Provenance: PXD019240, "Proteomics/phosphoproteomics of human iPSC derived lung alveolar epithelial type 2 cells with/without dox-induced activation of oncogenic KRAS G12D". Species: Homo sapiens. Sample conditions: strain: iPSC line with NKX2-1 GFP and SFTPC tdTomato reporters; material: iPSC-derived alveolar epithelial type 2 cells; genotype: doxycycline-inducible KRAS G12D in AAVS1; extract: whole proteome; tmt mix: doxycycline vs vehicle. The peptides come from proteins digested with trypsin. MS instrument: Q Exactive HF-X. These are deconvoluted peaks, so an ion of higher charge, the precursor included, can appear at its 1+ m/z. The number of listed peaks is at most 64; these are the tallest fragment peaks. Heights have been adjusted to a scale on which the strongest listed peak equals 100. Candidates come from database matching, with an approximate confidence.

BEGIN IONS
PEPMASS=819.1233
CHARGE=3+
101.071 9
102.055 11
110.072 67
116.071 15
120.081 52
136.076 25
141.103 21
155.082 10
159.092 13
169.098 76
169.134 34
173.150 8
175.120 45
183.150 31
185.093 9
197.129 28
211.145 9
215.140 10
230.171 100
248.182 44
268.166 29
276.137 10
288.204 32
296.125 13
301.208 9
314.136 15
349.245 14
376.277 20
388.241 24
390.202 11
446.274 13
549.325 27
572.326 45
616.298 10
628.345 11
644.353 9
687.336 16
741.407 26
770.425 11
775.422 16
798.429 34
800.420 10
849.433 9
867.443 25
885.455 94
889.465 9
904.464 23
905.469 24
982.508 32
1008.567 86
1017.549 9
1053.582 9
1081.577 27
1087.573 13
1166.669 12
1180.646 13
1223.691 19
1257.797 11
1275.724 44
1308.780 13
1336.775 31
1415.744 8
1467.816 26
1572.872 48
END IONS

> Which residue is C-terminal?
Arginine [R].

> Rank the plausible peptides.
(tmt)-ASPSPTDPVVPAVPIGPPPAGFR
Conf.: confident

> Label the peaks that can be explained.
m/z 120.081: Imm-F
m/z 175.120: y1
m/z 230.171: cleaved tag
m/z 268.166: VPA internal
m/z 276.137: AGF internal
m/z 296.125: PTD-H2O internal
m/z 301.208: b1
m/z 314.136: PTD internal
m/z 388.241: b2
m/z 572.326: b4
m/z 644.353: y6
m/z 741.407: y7
m/z 770.425: b6
m/z 798.429: y8
m/z 867.443: b7-H2O
m/z 885.455: b7
m/z 982.508: b8
m/z 1008.567: y10
m/z 1053.582: a9
m/z 1081.577: b9
m/z 1180.646: b10
m/z 1275.724: y13

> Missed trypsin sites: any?
Missed sites: 0.

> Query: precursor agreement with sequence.
Calc. m/z 819.1231, error +0.3 ppm.